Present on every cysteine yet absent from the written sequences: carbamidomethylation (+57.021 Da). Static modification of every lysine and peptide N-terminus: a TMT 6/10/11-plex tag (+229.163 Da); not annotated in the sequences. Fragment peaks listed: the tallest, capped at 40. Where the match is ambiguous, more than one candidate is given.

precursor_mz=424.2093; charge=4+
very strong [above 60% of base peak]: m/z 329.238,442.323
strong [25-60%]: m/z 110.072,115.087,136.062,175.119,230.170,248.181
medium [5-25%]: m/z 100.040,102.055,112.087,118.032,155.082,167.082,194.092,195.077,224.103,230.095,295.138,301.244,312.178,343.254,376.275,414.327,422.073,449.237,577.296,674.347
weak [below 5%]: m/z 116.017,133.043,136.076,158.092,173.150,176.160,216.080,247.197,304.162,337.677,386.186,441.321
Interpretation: VLPCGPS(+79.97)PQHHR
Confidence: high
Molecular formula: C67[13C]4H114N22[15N]O21PS; Calculated monoisotopic mass: 1692.8123 Da; Precursor error: -2.4 ppm; Explained intensity: 60%; Backbone bonds with an ion: 7 of 11; Measured neutral mass: 1692.808 Da; Order not fixed by the main ion series: P3-S7
Matched peaks:
m/z 110.072: immonium H
m/z 112.087: immonium R-NH3
m/z 133.043: immonium C(cam)
m/z 155.082: internal-GP
m/z 158.092: y1-NH3
m/z 175.119: y1
m/z 230.170: whole tag
m/z 301.244: a1
m/z 312.178: y2
m/z 329.238: b1
m/z 337.677: y5^2
m/z 414.327: a2
m/z 442.323: b2
m/z 449.237: y3
m/z 577.296: y4
m/z 674.347: y5

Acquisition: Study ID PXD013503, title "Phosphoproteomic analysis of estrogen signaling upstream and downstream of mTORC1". Derived from Homo sapiens. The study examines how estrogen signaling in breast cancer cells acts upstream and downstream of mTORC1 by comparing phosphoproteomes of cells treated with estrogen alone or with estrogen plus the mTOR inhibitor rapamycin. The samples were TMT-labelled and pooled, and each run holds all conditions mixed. The sample: strain: MCF-7; material: cells; mixed conditions: estrogen; estrogen plus rapamycin. Analysis was carried out on Q Exactive.